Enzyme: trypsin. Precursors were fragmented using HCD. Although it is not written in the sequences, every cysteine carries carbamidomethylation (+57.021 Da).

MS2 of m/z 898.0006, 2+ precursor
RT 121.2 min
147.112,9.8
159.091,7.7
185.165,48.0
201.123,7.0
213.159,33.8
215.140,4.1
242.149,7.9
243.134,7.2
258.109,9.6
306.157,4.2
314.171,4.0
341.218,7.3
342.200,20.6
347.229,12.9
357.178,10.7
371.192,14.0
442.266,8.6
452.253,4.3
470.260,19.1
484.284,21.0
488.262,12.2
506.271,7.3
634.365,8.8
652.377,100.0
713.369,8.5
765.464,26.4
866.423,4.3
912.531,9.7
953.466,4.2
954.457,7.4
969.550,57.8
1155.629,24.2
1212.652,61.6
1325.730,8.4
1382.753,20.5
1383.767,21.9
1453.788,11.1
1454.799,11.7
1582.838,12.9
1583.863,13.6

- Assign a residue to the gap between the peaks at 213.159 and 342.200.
  Peak-to-peak difference 129.041; matches glutamate (E), residue mass 129.043.

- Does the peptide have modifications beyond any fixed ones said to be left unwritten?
  No modifications to list.

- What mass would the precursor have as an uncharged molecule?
  1793.987 Da, found by subtracting 1.00728 from the m/z and multiplying the difference by 2.

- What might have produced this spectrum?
  VIEAGLGWGFLPAHSIK
Posterior probability: 99%

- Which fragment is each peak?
  147.112 y1+ | 347.229 y3+ | 484.284 y4+ | 652.377 y6+ | 765.464 y7+ | 912.531 y8+ | 969.550 y9+ | 1155.629 y10+ | 1212.652 y11+ | 1325.730 y12+ | 1382.753 y13+ | 1453.788 y14+ | 1582.838 y15+ | 213.159 b2+ | 342.200 b3+ | 470.260 b5+ | 634.365 y6-H2O+ | 452.253 b5-H2O+ | 185.165 a2+ | 442.266 a5+ | 201.123 SI internal | 215.140 IE-CO internal | 242.149 AGL internal | 243.134 IE internal | 258.109 EAG internal | 306.157 PAH internal | 314.171 IEA internal | 371.192 IEAG internal | 506.271 PAHSI internal | 159.091 Imm-W | 1383.767 y13+ isotope | 1454.799 y14+ isotope

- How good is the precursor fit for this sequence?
  That is an error of +2.1 ppm, since the calculated m/z is 897.9987.